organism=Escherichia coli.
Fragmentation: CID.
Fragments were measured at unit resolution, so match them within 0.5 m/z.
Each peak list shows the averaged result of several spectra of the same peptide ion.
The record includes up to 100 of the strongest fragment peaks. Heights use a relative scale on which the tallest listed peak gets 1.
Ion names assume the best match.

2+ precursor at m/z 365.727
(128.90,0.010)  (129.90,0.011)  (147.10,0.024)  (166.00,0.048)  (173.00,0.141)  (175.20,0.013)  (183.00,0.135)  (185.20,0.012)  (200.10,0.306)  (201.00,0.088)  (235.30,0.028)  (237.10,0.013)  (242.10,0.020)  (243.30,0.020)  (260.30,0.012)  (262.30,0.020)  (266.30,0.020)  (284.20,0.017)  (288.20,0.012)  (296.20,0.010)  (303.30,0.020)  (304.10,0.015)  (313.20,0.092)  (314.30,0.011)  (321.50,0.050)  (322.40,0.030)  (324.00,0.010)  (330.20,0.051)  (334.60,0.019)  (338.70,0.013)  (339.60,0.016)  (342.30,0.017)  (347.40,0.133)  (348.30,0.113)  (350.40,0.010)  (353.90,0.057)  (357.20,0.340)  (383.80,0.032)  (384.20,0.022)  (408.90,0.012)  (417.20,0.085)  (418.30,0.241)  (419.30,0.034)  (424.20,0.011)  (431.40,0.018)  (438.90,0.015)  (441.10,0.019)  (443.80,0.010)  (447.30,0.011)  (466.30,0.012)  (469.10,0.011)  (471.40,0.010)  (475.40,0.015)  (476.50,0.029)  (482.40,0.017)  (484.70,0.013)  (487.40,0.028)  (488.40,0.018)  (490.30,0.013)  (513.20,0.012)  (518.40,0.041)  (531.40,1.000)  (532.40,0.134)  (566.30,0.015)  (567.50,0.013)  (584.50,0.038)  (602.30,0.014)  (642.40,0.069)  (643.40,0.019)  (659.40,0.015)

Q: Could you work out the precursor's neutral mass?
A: M = (m/z − 1.00728) × 2 = 729.439 Da.

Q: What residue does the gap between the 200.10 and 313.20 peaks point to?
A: The gap is 113.10, which matches leucine or isoleucine (L/I), residue mass 113.08.

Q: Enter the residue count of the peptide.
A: Residues: 7.

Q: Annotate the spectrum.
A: y1 (147.10) | y3 (347.40) | y4 (418.30) | y5 (531.40) | b2 (200.10) | b3 (313.20) | b4 (384.20) | b6 (584.50) | y6-NH3 (642.40) | b2-NH3 (183.00) | y4 13C (419.30) | y5 13C (532.40) | y6-NH3 13C (643.40)

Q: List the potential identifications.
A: AQLASLK
Confidence: near certain, 99%
Other possibilities: nothing close

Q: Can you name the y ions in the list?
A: y1, y3, y4 and y5.